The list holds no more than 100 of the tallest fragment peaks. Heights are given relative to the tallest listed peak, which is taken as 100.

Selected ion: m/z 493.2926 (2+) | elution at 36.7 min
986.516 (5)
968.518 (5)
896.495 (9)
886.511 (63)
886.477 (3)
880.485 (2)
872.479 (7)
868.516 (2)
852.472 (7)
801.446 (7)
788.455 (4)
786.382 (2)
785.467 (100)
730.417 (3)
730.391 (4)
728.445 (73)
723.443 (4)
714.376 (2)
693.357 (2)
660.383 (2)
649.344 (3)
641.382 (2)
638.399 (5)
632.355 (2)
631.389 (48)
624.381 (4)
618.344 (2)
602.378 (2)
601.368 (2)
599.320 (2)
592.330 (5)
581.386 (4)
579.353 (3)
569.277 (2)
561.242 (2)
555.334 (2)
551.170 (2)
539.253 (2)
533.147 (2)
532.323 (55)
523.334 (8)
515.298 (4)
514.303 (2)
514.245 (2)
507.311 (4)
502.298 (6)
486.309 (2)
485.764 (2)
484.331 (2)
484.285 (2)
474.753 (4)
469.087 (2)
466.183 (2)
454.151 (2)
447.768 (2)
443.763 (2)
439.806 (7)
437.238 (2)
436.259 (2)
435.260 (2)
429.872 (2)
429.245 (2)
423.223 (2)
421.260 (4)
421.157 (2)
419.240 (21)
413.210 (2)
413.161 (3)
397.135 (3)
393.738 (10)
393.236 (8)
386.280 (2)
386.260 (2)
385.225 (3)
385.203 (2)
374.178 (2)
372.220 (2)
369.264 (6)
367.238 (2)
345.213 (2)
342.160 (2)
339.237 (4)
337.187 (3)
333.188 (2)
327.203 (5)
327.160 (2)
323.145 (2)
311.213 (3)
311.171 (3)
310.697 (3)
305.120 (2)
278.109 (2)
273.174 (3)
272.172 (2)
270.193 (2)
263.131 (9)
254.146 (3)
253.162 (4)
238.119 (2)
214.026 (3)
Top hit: VTGPVLRPF (prob. 0.99)
PTMs: none | Calculated mass: 984.5757 Da | Mass error: -5.1 ppm | Matched intensity: 59% | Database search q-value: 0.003 | Protein match: YGGT family membrane protein (CCNA_03736, A0A0H3CCC2) | Protein positions: 55-63 | Organism: Caulobacter vibrioides
Assignments: y3 419.240, y4 532.323, y5 631.389, y6 728.445, y7 785.467, y7^2 393.236, y8 886.511, y8^2 443.763, b7 723.443, y4-17 515.298, b4-18 337.187, b5-18 436.259, parent-18^2 484.285, int(LR) 270.193

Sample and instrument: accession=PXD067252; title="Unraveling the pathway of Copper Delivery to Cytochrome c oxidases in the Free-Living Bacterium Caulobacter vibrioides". organism=Caulobacter vibrioides NA1000. Sample details: strain: NA1000; material: whole cells. The proteins were cleaved with trypsin. MS used: timsTOF Pro.